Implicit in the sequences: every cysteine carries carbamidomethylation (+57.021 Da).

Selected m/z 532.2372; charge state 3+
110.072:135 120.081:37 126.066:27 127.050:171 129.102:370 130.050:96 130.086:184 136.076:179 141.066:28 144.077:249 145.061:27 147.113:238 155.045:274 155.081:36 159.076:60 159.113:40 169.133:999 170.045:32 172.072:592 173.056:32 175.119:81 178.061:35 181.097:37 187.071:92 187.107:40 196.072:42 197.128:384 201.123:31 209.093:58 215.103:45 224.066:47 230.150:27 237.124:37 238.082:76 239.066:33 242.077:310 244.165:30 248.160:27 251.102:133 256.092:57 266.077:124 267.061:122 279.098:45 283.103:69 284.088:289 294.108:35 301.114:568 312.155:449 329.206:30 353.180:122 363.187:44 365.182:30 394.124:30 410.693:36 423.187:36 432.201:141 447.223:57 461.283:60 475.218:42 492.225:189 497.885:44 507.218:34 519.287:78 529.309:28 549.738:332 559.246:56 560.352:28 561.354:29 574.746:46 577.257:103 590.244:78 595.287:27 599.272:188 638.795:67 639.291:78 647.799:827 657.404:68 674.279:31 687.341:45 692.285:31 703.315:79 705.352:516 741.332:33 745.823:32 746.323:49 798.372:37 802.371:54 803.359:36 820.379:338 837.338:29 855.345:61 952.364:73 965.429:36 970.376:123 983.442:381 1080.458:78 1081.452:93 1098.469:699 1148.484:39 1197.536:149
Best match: NGEPVDYDGERSEK (prob. 99%)
Modifications: none; Mass error: -0.6 ppm; Cleavages seen: 10 of 13; Protein's organism: Sparus aurata; Residues the ladder does not order: N1-G2, G9-E10, S12-E13
Assigned peaks:
| m/z | ion |
|---|---|
| 169.133 | int. PV-CO |
| 647.799 | y11++ |
| 1098.469 | y9+ |
| 172.072 | b2+ |
| 301.114 | b3+ |
| 705.352 | y6+ |
| 312.155 | int. PVD |
| 197.128 | int. PV |
| 983.442 | y8+ |
| 129.102 | y1-H2O+ |
| 820.379 | y7+ |
| 549.738 | y9++ |
| 284.088 | b3-NH3+ |
| 155.045 | b2-NH3+ |
| 144.077 | a2+ |
| 147.113 | y1+ |
| 492.225 | y8++ |
| 599.272 | y10++ |
| 130.086 | y1-NH3+ |
| 136.076 | imm(Y) |
| 1197.536 | y10+ |
| 432.201 | y11+++ |
| 251.102 | int. DY-CO |
| 353.180 | y6++ |
| 1081.452 | y9-NH3+ |
| 187.071 | int. GE |
| 703.315 | y12-H2O++ |
| 519.287 | y4+ |
| 639.291 | y11-NH3++ |
| 1080.458 | y9-H2O+ |
| 590.244 | int. PVDYD |
| 283.103 | b3-H2O+ |
| 638.795 | y11-H2O++ |
| 159.076 | int. GE-CO |
| 802.371 | y7-H2O+ |
| 279.098 | int. DY |
| 687.341 | y6-H2O+ |
| 215.103 | int. VD |
| 363.187 | y3+ |
| 475.218 | y12+++ |
| 187.107 | int. VD-CO |
| 965.429 | y8-H2O+ |
| 410.693 | y7++ |
| 803.359 | y7-NH3+ |
| 173.056 | int. DG |
| 394.124 | int. DYD |
| 145.061 | int. DG-CO |

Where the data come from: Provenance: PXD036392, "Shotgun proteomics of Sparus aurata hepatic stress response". organism=Sparus aurata. Experimental condition: material: liver; trial: overcrowding; time: 54 days. Digestion protease: trypsin. Instrument = Q Exactive.